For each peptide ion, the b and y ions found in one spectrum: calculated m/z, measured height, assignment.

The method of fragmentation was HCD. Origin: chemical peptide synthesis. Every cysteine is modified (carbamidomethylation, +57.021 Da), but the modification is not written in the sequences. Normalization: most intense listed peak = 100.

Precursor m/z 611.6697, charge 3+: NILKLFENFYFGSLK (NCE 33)
m/z = 147.113, relInt = 20, assignment = y1
m/z = 228.134, relInt = 38, assignment = b2
m/z = 260.197, relInt = 17, assignment = y2
m/z = 276.163, relInt = 4, assignment = y5(2+)
m/z = 341.218, relInt = 12, assignment = b3
m/z = 347.229, relInt = 14, assignment = y3
m/z = 357.695, relInt = 3, assignment = y6(2+)
m/z = 404.250, relInt = 54, assignment = y4
m/z = 429.758, relInt = 1, assignment = b7(2+)
m/z = 431.229, relInt = 1, assignment = y7(2+)
m/z = 469.313, relInt = 2, assignment = b4
m/z = 486.779, relInt = 1, assignment = b8(2+)
m/z = 551.319, relInt = 100, assignment = y5
m/z = 560.313, relInt = 2, assignment = b9(2+)
m/z = 582.397, relInt = 7, assignment = b5
m/z = 626.306, relInt = 1, assignment = y10(2+)
m/z = 714.382, relInt = 67, assignment = y6
m/z = 715.379, relInt = 22, assignment = b11(2+)
m/z = 746.895, relInt = 12, assignment = y12(2+)
m/z = 803.437, relInt = 13, assignment = y13(2+)
m/z = 858.508, relInt = 6, assignment = b7
m/z = 859.979, relInt = 1, assignment = y14(2+)
m/z = 861.451, relInt = 19, assignment = y7
m/z = 972.551, relInt = 6, assignment = b8
m/z = 975.493, relInt = 14, assignment = y8
m/z = 1104.536, relInt = 10, assignment = y9
m/z = 1119.620, relInt = 2, assignment = b9
m/z = 1251.604, relInt = 16, assignment = y10
m/z = 1364.688, relInt = 14, assignment = y11

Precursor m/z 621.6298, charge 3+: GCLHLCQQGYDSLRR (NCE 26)
m/z = 175.119, relInt = 11, assignment = y1
m/z = 218.059, relInt = 36, assignment = b2
m/z = 266.172, relInt = 39, assignment = y4(2+)
m/z = 291.147, relInt = 2, assignment = b5(2+)
m/z = 323.685, relInt = 3, assignment = y5(2+)
m/z = 331.143, relInt = 7, assignment = b3
m/z = 405.217, relInt = 1, assignment = y6(2+)
m/z = 433.728, relInt = 4, assignment = y7(2+)
m/z = 435.191, relInt = 1, assignment = b7(2+)
m/z = 468.202, relInt = 23, assignment = b4
m/z = 497.757, relInt = 3, assignment = y8(2+)
m/z = 499.221, relInt = 2, assignment = b8(2+)
m/z = 527.732, relInt = 2, assignment = b9(2+)
m/z = 531.336, relInt = 5, assignment = y4
m/z = 561.786, relInt = 8, assignment = y9(2+)
m/z = 581.286, relInt = 18, assignment = b5
m/z = 609.263, relInt = 2, assignment = b10(2+)
m/z = 641.802, relInt = 69, assignment = y10(2+)
m/z = 646.363, relInt = 3, assignment = y5
m/z = 698.344, relInt = 99, assignment = y11(2+)
m/z = 741.317, relInt = 3, assignment = b6
m/z = 766.873, relInt = 100, assignment = y12(2+)
m/z = 823.415, relInt = 46, assignment = y13(2+)
m/z = 844.885, relInt = 9, assignment = b14(2+)
m/z = 869.376, relInt = 3, assignment = b7
m/z = 997.434, relInt = 2, assignment = b8
m/z = 1054.456, relInt = 2, assignment = b9
m/z = 1332.546, relInt = 7, assignment = b11

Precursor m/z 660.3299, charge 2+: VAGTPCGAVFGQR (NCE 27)
m/z = 171.113, relInt = 15, assignment = b2
m/z = 175.119, relInt = 2, assignment = y1
m/z = 228.134, relInt = 9, assignment = b3
m/z = 303.178, relInt = 1, assignment = y2
m/z = 329.182, relInt = 21, assignment = b4
m/z = 360.199, relInt = 5, assignment = y3
m/z = 426.235, relInt = 1, assignment = b5
m/z = 447.716, relInt = 1, assignment = y8(2+)
m/z = 496.243, relInt = 100, assignment = y9(2+)
m/z = 507.267, relInt = 8, assignment = y4
m/z = 546.766, relInt = 7, assignment = y10(2+)
m/z = 575.277, relInt = 2, assignment = y11(2+)
m/z = 586.265, relInt = 1, assignment = b6
m/z = 606.336, relInt = 5, assignment = y5
m/z = 610.796, relInt = 2, assignment = y12(2+)
m/z = 677.373, relInt = 2, assignment = y6
m/z = 714.324, relInt = 1, assignment = b8
m/z = 734.394, relInt = 10, assignment = y7
m/z = 813.392, relInt = 1, assignment = b9
m/z = 894.425, relInt = 7, assignment = y8
m/z = 960.461, relInt = 1, assignment = b10
m/z = 991.478, relInt = 80, assignment = y9
m/z = 1092.526, relInt = 1, assignment = y10
m/z = 1145.541, relInt = 1, assignment = b12
m/z = 1149.547, relInt = 7, assignment = y11
m/z = 1220.584, relInt = 1, assignment = y12

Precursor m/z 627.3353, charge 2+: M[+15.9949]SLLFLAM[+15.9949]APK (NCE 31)
m/z = 147.113, relInt = 10, assignment = y1
m/z = 235.075, relInt = 64, assignment = b2
m/z = 244.166, relInt = 30, assignment = y2
m/z = 315.203, relInt = 14, assignment = y3
m/z = 348.159, relInt = 96, assignment = b3
m/z = 462.238, relInt = 13, assignment = y4
m/z = 533.275, relInt = 36, assignment = y5
m/z = 608.311, relInt = 2, assignment = b5
m/z = 646.359, relInt = 45, assignment = y6
m/z = 792.432, relInt = 1, assignment = b7
m/z = 793.428, relInt = 100, assignment = y7
m/z = 906.512, relInt = 75, assignment = y8
m/z = 1019.596, relInt = 22, assignment = y9
m/z = 1106.628, relInt = 10, assignment = y10

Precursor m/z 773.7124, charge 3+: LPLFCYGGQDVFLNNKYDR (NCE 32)
m/z = 175.119, relInt = 49, assignment = y1
m/z = 211.144, relInt = 100, assignment = b2
m/z = 290.146, relInt = 11, assignment = y2
m/z = 324.228, relInt = 34, assignment = b3
m/z = 348.177, relInt = 4, assignment = y5(2+)
m/z = 405.199, relInt = 7, assignment = y6(2+)
m/z = 453.209, relInt = 27, assignment = y3
m/z = 461.741, relInt = 17, assignment = y7(2+)
m/z = 471.297, relInt = 17, assignment = b4
m/z = 535.275, relInt = 26, assignment = y8(2+)
m/z = 581.304, relInt = 12, assignment = y4
m/z = 584.809, relInt = 19, assignment = y9(2+)
m/z = 631.327, relInt = 14, assignment = b5
m/z = 642.323, relInt = 5, assignment = y10(2+)
m/z = 695.347, relInt = 23, assignment = y5
m/z = 706.352, relInt = 5, assignment = y11(2+)
m/z = 734.863, relInt = 7, assignment = y12(2+)
m/z = 763.373, relInt = 34, assignment = y13(2+)
m/z = 794.391, relInt = 12, assignment = b6
m/z = 809.390, relInt = 76, assignment = y6
m/z = 844.905, relInt = 45, assignment = y14(2+)
m/z = 851.412, relInt = 10, assignment = b7
m/z = 908.433, relInt = 9, assignment = b8
m/z = 922.474, relInt = 58, assignment = y7
m/z = 924.920, relInt = 50, assignment = y15(2+)
m/z = 998.455, relInt = 54, assignment = y16(2+)
m/z = 1036.492, relInt = 6, assignment = b9
m/z = 1054.997, relInt = 26, assignment = y17(2+)
m/z = 1069.542, relInt = 65, assignment = y8
m/z = 1103.523, relInt = 11, assignment = y18(2+)
m/z = 1151.519, relInt = 32, assignment = b10
m/z = 1168.611, relInt = 13, assignment = y9
m/z = 1283.638, relInt = 13, assignment = y10
m/z = 1525.739, relInt = 12, assignment = y13
m/z = 1688.803, relInt = 4, assignment = y14

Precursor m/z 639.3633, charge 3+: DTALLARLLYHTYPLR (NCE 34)
m/z = 175.119, relInt = 28, assignment = y1
m/z = 193.132, relInt = 1, assignment = y3(2+)
m/z = 217.082, relInt = 35, assignment = b2
m/z = 288.119, relInt = 34, assignment = b3
m/z = 288.203, relInt = 1, assignment = y2
m/z = 371.216, relInt = 13, assignment = b7(2+)
m/z = 385.256, relInt = 27, assignment = y3
m/z = 393.716, relInt = 28, assignment = y6(2+)
m/z = 401.203, relInt = 14, assignment = b4
m/z = 427.758, relInt = 3, assignment = b8(2+)
m/z = 475.248, relInt = 7, assignment = y7(2+)
m/z = 484.300, relInt = 1, assignment = b9(2+)
m/z = 514.287, relInt = 3, assignment = b5
m/z = 531.790, relInt = 2, assignment = y8(2+)
m/z = 548.319, relInt = 43, assignment = y4
m/z = 565.832, relInt = 1, assignment = b10(2+)
m/z = 585.324, relInt = 1, assignment = b6
m/z = 588.332, relInt = 2, assignment = y9(2+)
m/z = 634.362, relInt = 12, assignment = b11(2+)
m/z = 649.367, relInt = 98, assignment = y5
m/z = 666.383, relInt = 8, assignment = y10(2+)
m/z = 684.885, relInt = 7, assignment = b12(2+)
m/z = 701.901, relInt = 46, assignment = y11(2+)
m/z = 741.425, relInt = 12, assignment = b7
m/z = 758.443, relInt = 100, assignment = y12(2+)
m/z = 766.417, relInt = 2, assignment = b13(2+)
m/z = 786.426, relInt = 30, assignment = y6
m/z = 814.985, relInt = 72, assignment = y13(2+)
m/z = 850.504, relInt = 81, assignment = y14(2+)
m/z = 854.509, relInt = 15, assignment = b8
m/z = 871.485, relInt = 1, assignment = b15(2+)
m/z = 901.028, relInt = 2, assignment = y15(2+)
m/z = 949.489, relInt = 14, assignment = y7
m/z = 967.594, relInt = 21, assignment = b9
m/z = 1062.573, relInt = 3, assignment = y8
m/z = 1130.657, relInt = 34, assignment = b10
m/z = 1175.657, relInt = 3, assignment = y9

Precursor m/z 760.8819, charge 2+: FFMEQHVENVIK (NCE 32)
m/z = 147.113, relInt = 73, assignment = y1
m/z = 260.197, relInt = 45, assignment = y2
m/z = 295.144, relInt = 100, assignment = b2
m/z = 426.185, relInt = 12, assignment = b3
m/z = 581.753, relInt = 14, assignment = b9(2+)
m/z = 602.351, relInt = 26, assignment = y5
m/z = 613.814, relInt = 41, assignment = y10(2+)
m/z = 631.287, relInt = 11, assignment = b10(2+)
m/z = 683.286, relInt = 13, assignment = b5
m/z = 687.348, relInt = 21, assignment = y11(2+)
m/z = 701.419, relInt = 30, assignment = y6
m/z = 820.345, relInt = 30, assignment = b6
m/z = 838.478, relInt = 46, assignment = y7
m/z = 919.413, relInt = 11, assignment = b7
m/z = 966.537, relInt = 17, assignment = y8
m/z = 1048.456, relInt = 21, assignment = b8
m/z = 1095.579, relInt = 35, assignment = y9
m/z = 1162.499, relInt = 38, assignment = b9
m/z = 1226.620, relInt = 36, assignment = y10
m/z = 1261.567, relInt = 36, assignment = b10
m/z = 1374.651, relInt = 11, assignment = b11

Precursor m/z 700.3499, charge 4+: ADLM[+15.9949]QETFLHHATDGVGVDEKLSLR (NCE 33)
m/z = 175.119, relInt = 63, assignment = y1
m/z = 187.071, relInt = 35, assignment = b2
m/z = 288.203, relInt = 5, assignment = y2
m/z = 300.155, relInt = 61, assignment = b3
m/z = 308.711, relInt = 12, assignment = y5(2+)
m/z = 373.232, relInt = 22, assignment = y6(2+)
m/z = 375.235, relInt = 52, assignment = y3
m/z = 430.745, relInt = 24, assignment = y7(2+)
m/z = 447.191, relInt = 22, assignment = b4
m/z = 488.319, relInt = 100, assignment = y4
m/z = 508.790, relInt = 41, assignment = y9(2+)
m/z = 532.950, relInt = 29, assignment = y15(3+)
m/z = 558.325, relInt = 10, assignment = y10(2+)
m/z = 586.835, relInt = 22, assignment = y11(2+)
m/z = 616.414, relInt = 41, assignment = y5
m/z = 644.349, relInt = 20, assignment = y12(2+)
m/z = 665.353, relInt = 10, assignment = y18(3+)
m/z = 694.873, relInt = 13, assignment = y13(2+)
m/z = 699.036, relInt = 14, assignment = y19(3+)
m/z = 730.391, relInt = 29, assignment = y14(2+)
m/z = 742.050, relInt = 16, assignment = y20(3+)
m/z = 745.457, relInt = 57, assignment = y6
m/z = 798.921, relInt = 49, assignment = y15(2+)
m/z = 860.484, relInt = 73, assignment = y7
m/z = 867.450, relInt = 27, assignment = y16(2+)
m/z = 959.552, relInt = 15, assignment = y8
m/z = 1016.573, relInt = 92, assignment = y9
m/z = 1048.050, relInt = 10, assignment = y19(2+)
m/z = 1112.572, relInt = 12, assignment = y20(2+)
m/z = 1172.663, relInt = 34, assignment = y11
m/z = 1388.738, relInt = 11, assignment = y13

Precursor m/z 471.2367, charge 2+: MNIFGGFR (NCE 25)
m/z = 175.119, relInt = 9, assignment = y1
m/z = 246.091, relInt = 91, assignment = b2
m/z = 322.187, relInt = 6, assignment = y2
m/z = 348.695, relInt = 3, assignment = y6(2+)
m/z = 359.175, relInt = 25, assignment = b3
m/z = 379.209, relInt = 6, assignment = y3
m/z = 436.230, relInt = 61, assignment = y4
m/z = 583.299, relInt = 100, assignment = y5
m/z = 696.383, relInt = 63, assignment = y6
m/z = 810.426, relInt = 31, assignment = y7

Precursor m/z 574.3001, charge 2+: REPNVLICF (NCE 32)
m/z = 166.086, relInt = 34, assignment = y1
m/z = 298.661, relInt = 8, assignment = b5(2+)
m/z = 326.117, relInt = 72, assignment = y2
m/z = 355.203, relInt = 8, assignment = b6(2+)
m/z = 497.247, relInt = 13, assignment = b4
m/z = 596.315, relInt = 47, assignment = b5
m/z = 709.399, relInt = 86, assignment = b6
m/z = 822.483, relInt = 100, assignment = b7
m/z = 982.514, relInt = 17, assignment = b8

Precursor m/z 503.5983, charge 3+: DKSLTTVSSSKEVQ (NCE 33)
m/z = 147.076, relInt = 100, assignment = y1
m/z = 244.129, relInt = 21, assignment = b2
m/z = 246.145, relInt = 13, assignment = y2
m/z = 295.661, relInt = 1, assignment = y5(2+)
m/z = 331.161, relInt = 2, assignment = b3
m/z = 416.724, relInt = 3, assignment = b8(2+)
m/z = 444.245, relInt = 6, assignment = b4
m/z = 460.240, relInt = 2, assignment = b9(2+)
m/z = 503.282, relInt = 81, assignment = y4
m/z = 545.293, relInt = 6, assignment = b5
m/z = 589.817, relInt = 3, assignment = y11(2+)
m/z = 590.314, relInt = 8, assignment = y5
m/z = 632.325, relInt = 11, assignment = b12(2+)
m/z = 633.333, relInt = 4, assignment = y12(2+)
m/z = 646.341, relInt = 10, assignment = b6
m/z = 677.346, relInt = 3, assignment = y6
m/z = 745.409, relInt = 4, assignment = b7
m/z = 764.378, relInt = 9, assignment = y7

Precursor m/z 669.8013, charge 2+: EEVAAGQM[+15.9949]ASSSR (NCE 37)
m/z = 175.119, relInt = 19, assignment = y1
m/z = 259.092, relInt = 100, assignment = b2
m/z = 262.151, relInt = 12, assignment = y2
m/z = 349.183, relInt = 11, assignment = y3
m/z = 358.161, relInt = 22, assignment = b3
m/z = 436.215, relInt = 14, assignment = y4
m/z = 507.252, relInt = 26, assignment = y5
m/z = 654.288, relInt = 30, assignment = y6
m/z = 782.346, relInt = 12, assignment = y7
m/z = 839.368, relInt = 70, assignment = y8
m/z = 910.405, relInt = 51, assignment = y9
m/z = 981.442, relInt = 42, assignment = y10